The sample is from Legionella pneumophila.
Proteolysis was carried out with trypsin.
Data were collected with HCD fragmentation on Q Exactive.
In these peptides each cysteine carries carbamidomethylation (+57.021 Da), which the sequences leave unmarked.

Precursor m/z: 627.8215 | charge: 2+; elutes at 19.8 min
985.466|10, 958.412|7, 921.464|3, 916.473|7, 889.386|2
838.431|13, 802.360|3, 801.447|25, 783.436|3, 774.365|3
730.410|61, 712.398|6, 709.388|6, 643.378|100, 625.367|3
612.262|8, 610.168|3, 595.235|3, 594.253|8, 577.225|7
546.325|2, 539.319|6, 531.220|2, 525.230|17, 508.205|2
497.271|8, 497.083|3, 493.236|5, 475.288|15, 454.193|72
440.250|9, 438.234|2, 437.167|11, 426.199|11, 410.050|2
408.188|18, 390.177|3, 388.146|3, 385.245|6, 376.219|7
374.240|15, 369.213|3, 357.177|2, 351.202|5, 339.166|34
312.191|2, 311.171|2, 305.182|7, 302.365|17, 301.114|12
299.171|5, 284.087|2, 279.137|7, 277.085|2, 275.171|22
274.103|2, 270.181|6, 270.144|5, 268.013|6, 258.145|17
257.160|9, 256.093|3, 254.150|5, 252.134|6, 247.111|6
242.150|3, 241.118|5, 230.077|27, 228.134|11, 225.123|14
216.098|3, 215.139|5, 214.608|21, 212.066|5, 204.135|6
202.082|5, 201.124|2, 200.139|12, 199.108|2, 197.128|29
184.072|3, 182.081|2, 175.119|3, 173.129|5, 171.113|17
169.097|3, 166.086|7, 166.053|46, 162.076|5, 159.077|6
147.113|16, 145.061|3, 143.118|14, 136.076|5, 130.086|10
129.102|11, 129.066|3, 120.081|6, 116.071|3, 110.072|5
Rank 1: (pyro)-QINDASPATVQK
Match probability: 0.99
Next best: none in contention
Bonds covered: 10 of 11 | Precursor neutral mass: 1253.628 Da
Fragment matches: 129.102 [y1-H2O], 130.086 [y1-NH3], 147.113 [y1], 159.077 [internal-AS], 169.097 [internal-PA], 173.129 [internal-TV-CO], 197.128 [a2], 200.139 [internal-IN-CO], 201.124 [internal-TV], 202.082 [internal-ND-CO], 225.123 [b2], 228.134 [internal-IN], 230.077 [internal-ND], 252.134 [internal-PAT-H2O], 256.093 [internal-DAS-H2O], 257.160 [y2-H2O], 258.145 [y2-NH3], 270.144 [internal-PAT], 274.103 [internal-DAS], 275.171 [y2], 301.114 [internal-NDA], 311.171 [a3], 339.166 [b3], 357.177 [internal-SPAT], 369.213 [internal-PATV], 374.240 [y3], 388.146 [internal-NDAS], 426.199 [a4], 437.167 [b4-NH3], 454.193 [b4], 475.288 [y4], 497.271 [internal-PATVQ], 508.205 [b5-NH3], 525.230 [b5], 546.325 [y5], 594.253 [b6-H2O], 595.235 [b6-NH3], 612.262 [b6], 625.367 [y6-H2O], 643.378 [y6], 712.398 [y7-H2O], 730.410 [y7], 783.436 [y8-H2O], 801.447 [y8], 916.473 [y9]